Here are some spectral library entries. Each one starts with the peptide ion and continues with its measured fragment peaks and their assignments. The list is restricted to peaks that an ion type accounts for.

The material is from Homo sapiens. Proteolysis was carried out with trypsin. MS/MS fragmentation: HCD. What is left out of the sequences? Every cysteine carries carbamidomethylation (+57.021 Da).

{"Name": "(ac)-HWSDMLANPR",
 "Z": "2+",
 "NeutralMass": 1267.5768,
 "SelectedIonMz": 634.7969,
 "peaks": [[110.071,177,"immonium H"],[152.082,396,"a1"],[159.092,30,"immonium W"],[175.119,26,"y1"],[180.077,1000,"b1"],[255.144,41,"y2-NH3"],[272.171,118,"y2"],[366.155,168,"b2"],[386.213,96,"y3"],[457.252,49,"y4"],[568.214,117,"b4"],[570.335,45,"y5"],[701.376,194,"y6"],[816.408,168,"y7"],[903.431,561,"y8"],[1089.514,772,"y9"]]}
Chance of being right: 99%